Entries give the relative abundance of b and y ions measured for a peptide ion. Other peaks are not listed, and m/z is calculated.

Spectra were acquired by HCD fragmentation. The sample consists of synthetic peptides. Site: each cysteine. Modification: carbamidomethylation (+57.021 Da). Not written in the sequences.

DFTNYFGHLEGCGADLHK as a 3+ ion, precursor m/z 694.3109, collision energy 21
Masse 147.113, Int. 9 <y1>
Masse 263.103, Int. 38 <b2>
Masse 364.150, Int. 16 <b3>
Masse 397.256, Int. 4 <y3>
Masse 429.200, Int. 6 <y8^2>
Masse 478.193, Int. 4 <b4>
Masse 493.722, Int. 2 <y9^2>
Masse 583.320, Int. 3 <y5>
Masse 612.770, Int. 2 <b10^2>
Masse 618.793, Int. 3 <y11^2>
Masse 640.341, Int. 7 <y6>
Masse 641.257, Int. 11 <b5>
Masse 647.304, Int. 19 <y12^2>
Masse 720.838, Int. 48 <y13^2>
Masse 788.325, Int. 3 <b6>
Masse 802.370, Int. 39 <y14^2>
Masse 857.393, Int. 10 <y8>
Masse 859.391, Int. 54 <y15^2>
Masse 909.915, Int. 100 <y16^2>
Masse 967.910, Int. 4 <b17^2>
Masse 986.436, Int. 4 <y9>
Masse 1099.520, Int. 3 <y10>

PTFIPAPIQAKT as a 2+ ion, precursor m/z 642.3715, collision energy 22
Masse 199.108, Int. 7 <b2>
Masse 248.160, Int. 3 <y2>
Masse 319.198, Int. 2 <y3>
Masse 346.176, Int. 25 <b3>
Masse 413.245, Int. 3 <y8^2>
Masse 447.256, Int. 1 <y4>
Masse 459.260, Int. 46 <b4>
Masse 469.787, Int. 1 <y9^2>
Masse 543.321, Int. 1 <y10^2>
Masse 556.313, Int. 2 <b5>
Masse 582.842, Int. 1 <b11^2>
Masse 627.350, Int. 4 <b6>
Masse 657.393, Int. 5 <y6>
Masse 728.430, Int. 2 <y7>
Masse 825.483, Int. 100 <y8>
Masse 837.487, Int. 2 <b8>
Masse 938.567, Int. 7 <y9>
Masse 965.545, Int. 3 <b9>
Masse 1036.583, Int. 5 <b10>
Masse 1085.635, Int. 9 <y10>
Masse 1186.683, Int. 2 <y11>

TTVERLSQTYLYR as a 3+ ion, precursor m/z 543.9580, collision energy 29
Masse 175.119, Int. 5 <y1>
Masse 203.103, Int. 16 <b2>
Masse 338.182, Int. 4 <y2>
Masse 422.222, Int. 2 <y6^2>
Masse 431.214, Int. 2 <b4>
Masse 451.266, Int. 10 <y3>
Masse 458.248, Int. 1 <b8^2>
Masse 508.772, Int. 2 <b9^2>
Masse 600.330, Int. 8 <y9^2>
Masse 614.330, Int. 11 <y4>
Masse 664.852, Int. 28 <y10^2>
Masse 700.399, Int. 3 <b6>
Masse 714.386, Int. 100 <y11^2>
Masse 715.377, Int. 27 <y5>
Masse 764.910, Int. 20 <y12^2>
Masse 787.431, Int. 3 <b7>
Masse 843.436, Int. 4 <y6>
Masse 915.489, Int. 3 <b8>

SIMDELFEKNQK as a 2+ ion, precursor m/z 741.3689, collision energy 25
Masse 147.113, Int. 10 <y1>
Masse 201.123, Int. 44 <b2>
Masse 275.171, Int. 6 <y2>
Masse 332.164, Int. 8 <b3>
Masse 389.214, Int. 24 <y3>
Masse 397.214, Int. 1 <y6^2>
Masse 447.191, Int. 10 <b4>
Masse 453.756, Int. 1 <y7^2>
Masse 517.309, Int. 21 <y4>
Masse 518.277, Int. 10 <y8^2>
Masse 575.791, Int. 14 <y9^2>
Masse 576.233, Int. 14 <b5>
Masse 604.287, Int. 1 <b10^2>
Masse 641.311, Int. 100 <y10^2>
Masse 646.352, Int. 20 <y5>
Masse 668.316, Int. 2 <b11^2>
Masse 689.317, Int. 9 <b6>
Masse 697.853, Int. 6 <y11^2>
Masse 793.420, Int. 43 <y6>
Masse 836.386, Int. 5 <b7>
Masse 906.504, Int. 23 <y7>
Masse 965.428, Int. 6 <b8>
Masse 1035.547, Int. 15 <y8>
Masse 1093.523, Int. 3 <b9>
Masse 1150.574, Int. 25 <y9>
Masse 1207.566, Int. 6 <b10>
Masse 1281.614, Int. 30 <y10>
Masse 1335.625, Int. 7 <b11>

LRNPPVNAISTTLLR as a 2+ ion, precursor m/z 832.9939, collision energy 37
Masse 175.119, Int. 73 <y1>
Masse 270.192, Int. 49 <b2>
Masse 384.235, Int. 60 <b3>
Masse 431.748, Int. 28 <b8^2>
Masse 488.290, Int. 4 <b9^2>
Masse 531.806, Int. 10 <b10^2>
Masse 592.854, Int. 5 <y11^2>
Masse 603.382, Int. 4 <y5>
Masse 641.380, Int. 88 <y12^2>
Masse 690.414, Int. 11 <y6>
Masse 776.452, Int. 6 <y14^2>
Masse 791.452, Int. 13 <b7>
Masse 803.499, Int. 7 <y7>
Masse 862.489, Int. 28 <b8>
Masse 874.536, Int. 16 <y8>
Masse 975.573, Int. 12 <b9>
Masse 988.579, Int. 23 <y9>
Masse 1062.605, Int. 6 <b10>
Masse 1184.700, Int. 43 <y11>
Masse 1264.701, Int. 21 <b12>
Masse 1281.753, Int. 100 <y12>
Masse 1377.785, Int. 6 <b13>
Masse 1395.795, Int. 31 <y13>
Masse 1490.869, Int. 6 <b14>

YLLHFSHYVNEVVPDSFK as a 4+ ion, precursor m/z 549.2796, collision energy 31
Masse 147.113, Int. 5 <y1>
Masse 277.155, Int. 9 <b2>
Masse 294.181, Int. 5 <y2>
Masse 297.150, Int. 28 <y5^2>
Masse 346.684, Int. 1 <y6^2>
Masse 381.213, Int. 17 <y3>
Masse 390.239, Int. 1 <b3>
Masse 425.549, Int. 1 <b10^3>
Masse 449.732, Int. 5 <b7^2>
Masse 468.563, Int. 1 <b11^3>
Masse 496.240, Int. 12 <y4>
Masse 517.761, Int. 4 <y9^2>
Masse 527.298, Int. 5 <b4>
Masse 531.264, Int. 18 <b8^2>
Masse 567.295, Int. 3 <y10^2>
Masse 580.798, Int. 12 <b9^2>
Masse 593.293, Int. 100 <y5>
Masse 637.819, Int. 39 <b10^2>
Masse 674.366, Int. 5 <b5>
Masse 692.361, Int. 24 <y6>
Masse 702.341, Int. 89 <b11^2>
Masse 751.875, Int. 9 <b12^2>
Masse 761.398, Int. 1 <b6>
Masse 791.430, Int. 1 <y7>
Masse 898.457, Int. 7 <b7>
Masse 1061.520, Int. 5 <b8>
Masse 1160.589, Int. 6 <b9>
Masse 1274.632, Int. 1 <b10>
Masse 1403.674, Int. 1 <b11>

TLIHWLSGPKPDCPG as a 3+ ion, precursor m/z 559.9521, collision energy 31
Masse 173.092, Int. 100 <y2>
Masse 215.139, Int. 14 <b2>
Masse 328.223, Int. 1 <b3>
Masse 333.123, Int. 1 <y3>
Masse 385.679, Int. 1 <y7^2>
Masse 454.753, Int. 1 <b8^2>
Masse 465.282, Int. 13 <b4>
Masse 503.279, Int. 2 <b9^2>
Masse 545.202, Int. 2 <y5>
Masse 567.327, Int. 2 <b10^2>
Masse 615.853, Int. 1 <b11^2>
Masse 651.361, Int. 20 <b5>
Masse 673.367, Int. 12 <b12^2>
Masse 675.817, Int. 1 <y12^2>
Masse 753.382, Int. 14 <b13^2>
Masse 764.445, Int. 16 <b6>
Masse 770.350, Int. 2 <y7>
Masse 851.477, Int. 9 <b7>
Masse 908.499, Int. 7 <b8>
Masse 914.404, Int. 3 <y9>
Masse 1005.552, Int. 3 <b9>
Masse 1027.488, Int. 1 <y10>
Masse 1133.647, Int. 2 <b10>

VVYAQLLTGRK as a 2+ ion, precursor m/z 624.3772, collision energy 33
Masse 147.113, Int. 10 <y1>
Masse 199.144, Int. 50 <b2>
Masse 303.214, Int. 2 <y2>
Masse 360.235, Int. 15 <y3>
Masse 362.207, Int. 24 <b3>
Masse 408.259, Int. 8 <y7^2>
Masse 433.245, Int. 9 <b4>
Masse 443.777, Int. 15 <y8^2>
Masse 461.283, Int. 36 <y4>
Masse 525.309, Int. 40 <y9^2>
Masse 561.303, Int. 3 <b5>
Masse 574.367, Int. 59 <y5>
Masse 574.843, Int. 14 <y10^2>
Masse 674.387, Int. 3 <b6>
Masse 687.451, Int. 59 <y6>
Masse 815.510, Int. 64 <y7>
Masse 886.547, Int. 74 <y8>
Masse 1049.610, Int. 100 <y9>
Masse 1148.679, Int. 6 <y10>

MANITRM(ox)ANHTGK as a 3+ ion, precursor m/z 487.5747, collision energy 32
Masse 147.113, Int. 11 <y1>
Masse 203.085, Int. 29 <b2>
Masse 204.134, Int. 20 <y2>
Masse 305.182, Int. 33 <y3>
Masse 317.128, Int. 14 <b3>
Masse 442.241, Int. 8 <y4>
Masse 465.732, Int. 2 <y8^2>
Masse 516.256, Int. 23 <y9^2>
Masse 556.284, Int. 4 <y5>
Masse 572.798, Int. 18 <y10^2>
Masse 578.771, Int. 2 <b10^2>
Masse 627.321, Int. 3 <y6>
Masse 629.295, Int. 2 <b11^2>
Masse 629.820, Int. 80 <y11^2>
Masse 665.338, Int. 100 <y12^2>
Masse 774.356, Int. 3 <y7>
Masse 834.396, Int. 1 <b7>
Masse 1019.476, Int. 3 <b9>
Masse 1031.505, Int. 2 <y9>

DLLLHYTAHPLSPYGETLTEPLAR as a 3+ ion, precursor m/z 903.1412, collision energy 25
Masse 175.119, Int. 21 <y1>
Masse 229.118, Int. 41 <b2>
Masse 246.156, Int. 8 <y2>
Masse 342.202, Int. 57 <b3>
Masse 455.286, Int. 14 <b4>
Masse 456.293, Int. 36 <y4>
Masse 532.780, Int. 24 <b9^2>
Masse 581.306, Int. 10 <b10^2>
Masse 585.336, Int. 24 <y5>
Masse 592.345, Int. 21 <b5>
Masse 637.848, Int. 61 <b11^2>
Masse 673.851, Int. 72 <y12^2>
Masse 681.364, Int. 87 <b12^2>
Masse 686.383, Int. 44 <y6>
Masse 717.367, Int. 24 <y13^2>
Masse 755.409, Int. 19 <b6>
Masse 799.467, Int. 25 <y7>
Masse 811.422, Int. 37 <b14^2>
Masse 822.436, Int. 100 <y15^2>
Masse 900.515, Int. 23 <y8>
Masse 926.484, Int. 12 <y17^2>
Masse 927.493, Int. 20 <b8>
Masse 977.007, Int. 21 <y18^2>
Masse 1011.520, Int. 23 <b18^2>
Masse 1058.539, Int. 47 <y19^2>
Masse 1064.552, Int. 54 <b9>
Masse 1086.579, Int. 30 <y10>
Masse 1126.565, Int. 15 <b20^2>
Masse 1127.069, Int. 57 <y20^2>
Masse 1183.611, Int. 19 <y21^2>
Masse 1346.695, Int. 69 <y12>
Masse 1433.727, Int. 29 <y13>

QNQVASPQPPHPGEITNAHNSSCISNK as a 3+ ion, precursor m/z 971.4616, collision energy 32
Masse 147.113, Int. 6 <y1>
Masse 243.109, Int. 33 <b2>
Masse 348.188, Int. 16 <y3>
Masse 371.167, Int. 39 <b3>
Masse 461.272, Int. 6 <y4>
Masse 470.236, Int. 12 <b4>
Masse 621.302, Int. 6 <y5>
Masse 708.334, Int. 11 <y6>
Masse 795.367, Int. 11 <y7>
Masse 864.902, Int. 17 <y16^2>
Masse 909.409, Int. 13 <y8>
Masse 933.432, Int. 14 <y17^2>
Masse 981.958, Int. 8 <y18^2>
Masse 1030.484, Int. 100 <y19^2>
Masse 1046.468, Int. 7 <y9>
Masse 1117.505, Int. 7 <y10>
Masse 1143.040, Int. 36 <y21^2>
Masse 1186.556, Int. 28 <y22^2>
Masse 1222.075, Int. 34 <y23^2>
Masse 1271.609, Int. 16 <y24^2>
Masse 1332.596, Int. 8 <y12>
Masse 1728.797, Int. 17 <y16>

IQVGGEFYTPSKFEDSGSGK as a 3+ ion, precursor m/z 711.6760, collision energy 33
Masse 147.113, Int. 6 <y1>
Masse 204.134, Int. 13 <y2>
Masse 242.150, Int. 100 <b2>
Masse 291.166, Int. 7 <y3>
Masse 341.218, Int. 7 <b3>
Masse 348.188, Int. 7 <y4>
Masse 435.220, Int. 29 <y5>
Masse 477.730, Int. 2 <y9^2>
Masse 521.246, Int. 3 <y10^2>
Masse 550.247, Int. 12 <y6>
Masse 569.772, Int. 20 <y11^2>
Masse 584.304, Int. 1 <b6>
Masse 620.296, Int. 14 <y12^2>
Masse 679.289, Int. 10 <y7>
Masse 701.828, Int. 4 <y13^2>
Masse 731.372, Int. 2 <b7>
Masse 775.362, Int. 12 <y14^2>
Masse 826.358, Int. 17 <y8>
Masse 839.883, Int. 3 <y15^2>
Masse 868.394, Int. 6 <y16^2>
Masse 893.420, Int. 1 <b16^2>
Masse 896.905, Int. 23 <y17^2>
Masse 946.439, Int. 26 <y18^2>
Masse 954.453, Int. 5 <y9>
Masse 1041.485, Int. 6 <y10>
Masse 1138.537, Int. 62 <y11>
Masse 1239.585, Int. 22 <y12>
Masse 1402.649, Int. 11 <y13>
Masse 1549.717, Int. 2 <y14>

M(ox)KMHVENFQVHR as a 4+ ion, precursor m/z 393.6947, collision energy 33
Masse 156.593, Int. 10 <y2^2>
Masse 175.119, Int. 100 <y1>
Masse 206.127, Int. 3 <y3^2>
Masse 272.622, Int. 2 <b4^2>
Masse 276.138, Int. 6 <b2>
Masse 312.178, Int. 68 <y2>
Masse 322.156, Int. 4 <b5^2>
Masse 343.690, Int. 6 <y5^2>
Masse 386.678, Int. 4 <b6^2>
Masse 389.200, Int. 4 <y9^3>
Masse 400.712, Int. 3 <y6^2>
Masse 411.246, Int. 76 <y3>
Masse 443.699, Int. 16 <b7^2>
Masse 517.233, Int. 9 <b8^2>
Masse 539.305, Int. 31 <y4>
Masse 544.237, Int. 10 <b4>
Masse 583.297, Int. 4 <y9^2>
Masse 686.373, Int. 8 <y5>
Masse 772.348, Int. 2 <b6>
Masse 800.416, Int. 9 <y6>
Masse 886.391, Int. 4 <b7>
Masse 929.459, Int. 5 <y7>
Masse 1028.527, Int. 3 <y8>